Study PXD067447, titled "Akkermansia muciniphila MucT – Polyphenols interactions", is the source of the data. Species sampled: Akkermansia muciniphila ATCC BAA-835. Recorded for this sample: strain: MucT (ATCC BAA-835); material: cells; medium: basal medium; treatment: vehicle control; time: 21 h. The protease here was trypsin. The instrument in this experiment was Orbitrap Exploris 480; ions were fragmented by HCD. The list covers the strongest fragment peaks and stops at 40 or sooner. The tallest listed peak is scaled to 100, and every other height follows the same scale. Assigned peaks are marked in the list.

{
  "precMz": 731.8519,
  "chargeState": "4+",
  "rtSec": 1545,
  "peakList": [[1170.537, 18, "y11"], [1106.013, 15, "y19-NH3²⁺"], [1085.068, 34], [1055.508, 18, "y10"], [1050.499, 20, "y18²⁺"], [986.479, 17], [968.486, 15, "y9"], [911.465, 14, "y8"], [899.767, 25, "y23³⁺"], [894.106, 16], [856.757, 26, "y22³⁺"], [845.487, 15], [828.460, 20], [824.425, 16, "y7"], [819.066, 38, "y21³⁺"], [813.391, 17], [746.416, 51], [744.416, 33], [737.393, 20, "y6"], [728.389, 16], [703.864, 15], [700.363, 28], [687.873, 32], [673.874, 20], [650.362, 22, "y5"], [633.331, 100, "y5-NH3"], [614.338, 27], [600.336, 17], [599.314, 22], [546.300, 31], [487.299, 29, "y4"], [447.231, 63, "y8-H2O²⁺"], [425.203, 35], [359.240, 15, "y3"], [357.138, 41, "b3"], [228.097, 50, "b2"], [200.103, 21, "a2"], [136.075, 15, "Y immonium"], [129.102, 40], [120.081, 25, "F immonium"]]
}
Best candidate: [+26.0157]-SNEINLQEFKMHEKDSGSSSYQIAR - 85%
Theoretical neutral mass: 2923.3770 Da
Precursor error: +0.5 ppm
Share of listed intensity explained: 55%
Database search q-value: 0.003
Order not fixed by the main ion series: S1-N2, N5-Q7, E8-K14, I23-R25